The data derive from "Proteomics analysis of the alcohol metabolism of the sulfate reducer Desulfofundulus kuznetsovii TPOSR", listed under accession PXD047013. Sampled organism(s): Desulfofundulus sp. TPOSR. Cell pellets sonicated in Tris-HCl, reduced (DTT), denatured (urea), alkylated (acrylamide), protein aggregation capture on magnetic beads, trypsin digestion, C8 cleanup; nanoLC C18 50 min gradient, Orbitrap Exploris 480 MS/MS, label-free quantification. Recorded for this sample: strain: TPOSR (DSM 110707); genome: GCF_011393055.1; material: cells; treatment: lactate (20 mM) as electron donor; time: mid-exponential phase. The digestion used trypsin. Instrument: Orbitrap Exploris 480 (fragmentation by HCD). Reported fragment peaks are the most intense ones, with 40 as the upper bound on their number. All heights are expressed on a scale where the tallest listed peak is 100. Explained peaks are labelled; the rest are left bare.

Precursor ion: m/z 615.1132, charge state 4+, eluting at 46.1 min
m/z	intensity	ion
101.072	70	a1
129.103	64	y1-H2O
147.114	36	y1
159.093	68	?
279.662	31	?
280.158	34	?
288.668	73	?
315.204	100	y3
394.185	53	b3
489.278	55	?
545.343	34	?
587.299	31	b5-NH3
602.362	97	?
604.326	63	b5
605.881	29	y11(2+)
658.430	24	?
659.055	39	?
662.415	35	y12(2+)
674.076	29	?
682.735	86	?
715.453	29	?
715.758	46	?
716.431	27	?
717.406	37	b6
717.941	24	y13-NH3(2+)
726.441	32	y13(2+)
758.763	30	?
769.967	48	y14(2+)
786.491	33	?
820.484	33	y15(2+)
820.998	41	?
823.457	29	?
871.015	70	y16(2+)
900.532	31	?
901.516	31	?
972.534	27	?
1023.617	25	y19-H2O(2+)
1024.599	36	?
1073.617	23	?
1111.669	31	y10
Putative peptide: QHQPIITTSQLVEIIKEAIPAK (prob. 99%)
Modified residues: none
Elemental formula: C111H189N29O33
Precursor error: +9.5 ppm
Intensity explained: 45%
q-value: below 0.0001
Source protein: Ribosomal RNA small subunit methyltransferase H (rsmH, A0A1M6CBU5)
Neutral mass: 2456.424 Da
Order not fixed by the main ion series: Q1-Q3, P4-I5, E13-I19, P20-A21